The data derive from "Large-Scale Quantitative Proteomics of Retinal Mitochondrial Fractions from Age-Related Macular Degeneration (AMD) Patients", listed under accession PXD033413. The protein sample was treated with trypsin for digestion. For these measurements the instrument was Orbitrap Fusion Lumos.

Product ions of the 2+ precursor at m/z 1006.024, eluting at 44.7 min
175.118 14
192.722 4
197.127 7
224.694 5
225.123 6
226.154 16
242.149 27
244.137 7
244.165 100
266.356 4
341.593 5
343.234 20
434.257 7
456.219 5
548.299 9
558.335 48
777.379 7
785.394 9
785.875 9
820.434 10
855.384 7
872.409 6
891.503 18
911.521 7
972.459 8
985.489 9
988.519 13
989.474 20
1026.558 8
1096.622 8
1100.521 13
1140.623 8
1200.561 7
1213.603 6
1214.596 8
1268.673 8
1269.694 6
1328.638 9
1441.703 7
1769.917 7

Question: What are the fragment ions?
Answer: int VP 197.127, b2-NH3+ 225.123, y2-H2O+ 226.154, b2+ 242.149, y2+ 244.165, y3+ 343.234, int NNQV 456.219, b8-NH3+ 855.384, b8+ 872.409, y8+ 911.521, b9+ 985.489, y9+ 1026.558, b10+ 1100.521, b11+ 1213.603, b11+ isotope 1214.596, y11+ 1268.673, b13+ 1441.703, y16+ 1769.917

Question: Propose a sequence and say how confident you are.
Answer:
1. IQSNDGKELDINNQVVPK (confident, 99%)